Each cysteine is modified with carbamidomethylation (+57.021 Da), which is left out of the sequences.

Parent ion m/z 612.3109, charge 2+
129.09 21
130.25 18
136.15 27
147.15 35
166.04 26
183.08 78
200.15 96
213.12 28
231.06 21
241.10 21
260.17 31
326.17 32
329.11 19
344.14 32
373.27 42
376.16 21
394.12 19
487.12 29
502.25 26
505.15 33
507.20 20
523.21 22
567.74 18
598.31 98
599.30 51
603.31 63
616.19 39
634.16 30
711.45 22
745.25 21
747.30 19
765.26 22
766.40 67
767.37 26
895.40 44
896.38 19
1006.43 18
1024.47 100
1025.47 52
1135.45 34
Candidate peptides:
1) AQEEYTELLK (confidence 0.99)
Calculated monoisotopic mass: 1222.6081 Da
Precursor mass error: -0.7 ppm
Intensity explained: 50%
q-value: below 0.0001
Protein: ornithine cyclodeaminase (Tery_4659, Q10VU6)
Protein positions: 616-625
Neutral mass: 1222.607 Da
Residues whose order the peaks leave open: A1-Q2, Y5-T6
Ions assigned:
- 147.15: y1
- 260.17: y2
- 373.27: y3
- 502.25: y4
- 766.40: y6
- 895.40: y7
- 1024.47: y8
- 200.15: b2
- 329.11: b3
- 129.09: y1-H2O
- 1006.43: y8-H2O
- 567.74: y9-H2O 2+
- 183.08: b2-NH3
- 136.15: immonium Y
- 767.37: y6 M+1
- 896.38: y7 M+1
- 1025.47: y8 M+1

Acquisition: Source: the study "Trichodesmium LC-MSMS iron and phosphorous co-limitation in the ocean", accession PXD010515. The sample analysed here came from Trichodesmium erythraeum IMS101. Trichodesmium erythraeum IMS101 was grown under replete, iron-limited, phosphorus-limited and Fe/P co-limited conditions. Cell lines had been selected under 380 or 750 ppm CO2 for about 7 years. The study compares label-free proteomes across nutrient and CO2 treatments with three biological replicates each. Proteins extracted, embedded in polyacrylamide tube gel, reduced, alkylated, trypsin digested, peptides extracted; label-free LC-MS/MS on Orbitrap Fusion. Sample details: strain: IMS101. Proteolysis was carried out with trypsin. Instrument of acquisition: Orbitrap Fusion. Low-resolution MS/MS; allow 0.5 m/z on fragment masses.